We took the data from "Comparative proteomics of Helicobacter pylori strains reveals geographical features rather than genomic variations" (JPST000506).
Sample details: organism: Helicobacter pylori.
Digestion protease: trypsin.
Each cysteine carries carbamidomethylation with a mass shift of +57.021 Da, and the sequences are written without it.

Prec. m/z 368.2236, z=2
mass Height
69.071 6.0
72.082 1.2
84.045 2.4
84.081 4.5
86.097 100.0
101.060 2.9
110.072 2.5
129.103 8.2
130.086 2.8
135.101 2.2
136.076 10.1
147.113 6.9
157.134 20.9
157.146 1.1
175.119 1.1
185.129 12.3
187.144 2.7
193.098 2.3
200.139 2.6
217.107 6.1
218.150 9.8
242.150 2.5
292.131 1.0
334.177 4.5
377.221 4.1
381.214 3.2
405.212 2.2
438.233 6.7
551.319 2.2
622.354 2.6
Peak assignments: y1 +K 147.113 | y2 +A 218.150 | y3 +Y 381.214 | y4 +G 438.233 | y5 +L 551.319 | y6 +A 622.354 | b2 +IA 185.129 | y1-H2O 129.103 | y1-NH3 130.086 | y2-H2O 200.139 | a2 157.134 | int ALG 242.150 | int GYA 292.131 | int LGY 334.177 | int ALGY 405.212 | immonium K-NH3 84.081 | immonium L/I 86.097 | immonium Y 136.076
Best hit: IALGYAK
Probability: 0.99
Close rivals: nothing close
PTMs: none; Calculated mass: 734.4327 Da; Bond coverage: 6 of 6; Neutral mass: 734.433 Da